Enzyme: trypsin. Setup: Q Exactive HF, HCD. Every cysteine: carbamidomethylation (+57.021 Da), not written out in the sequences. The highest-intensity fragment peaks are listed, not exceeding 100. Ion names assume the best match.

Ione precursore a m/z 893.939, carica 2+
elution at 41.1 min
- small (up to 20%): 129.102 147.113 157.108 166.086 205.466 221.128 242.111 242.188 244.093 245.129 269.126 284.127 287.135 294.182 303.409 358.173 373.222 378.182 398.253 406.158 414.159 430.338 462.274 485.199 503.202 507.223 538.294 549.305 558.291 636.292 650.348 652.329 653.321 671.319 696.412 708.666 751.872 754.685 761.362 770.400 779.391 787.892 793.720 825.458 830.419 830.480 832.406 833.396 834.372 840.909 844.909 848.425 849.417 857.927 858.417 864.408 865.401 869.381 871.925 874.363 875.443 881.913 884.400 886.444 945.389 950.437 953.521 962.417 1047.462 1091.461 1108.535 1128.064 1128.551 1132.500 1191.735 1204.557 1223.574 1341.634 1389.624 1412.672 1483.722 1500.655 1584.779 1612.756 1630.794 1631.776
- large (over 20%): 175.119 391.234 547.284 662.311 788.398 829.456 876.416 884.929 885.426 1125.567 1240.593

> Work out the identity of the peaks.
885.426: precursor-NH3++, 547.284: y5, 1240.593: b11, 1125.567: b10, 175.119: y1, 662.311: y6, 884.929: precursor-H2O++, 1612.756: b15, 825.458: b7, 962.417: y9, 1223.574: b11-NH3, 1412.672: b13, 1389.624: y13, 1483.722: b14, 953.521: b8, 945.389: y9-NH3, 1204.557: y11, 1108.535: b10-NH3, 696.412: b6, 671.319: b12++, 157.108: y1-H2O, 358.173: y3-NH3, 1341.634: b12, 1091.461: y10, 1500.655: y14-NH3, 287.135: y2-NH3, 398.253: b3

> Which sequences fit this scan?
1. RLQGQLEQGDDTAAER | very strong

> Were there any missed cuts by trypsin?
1, C-terminal to R1.

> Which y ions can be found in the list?
y1, y5, y6, y9, y10, y11 and y13.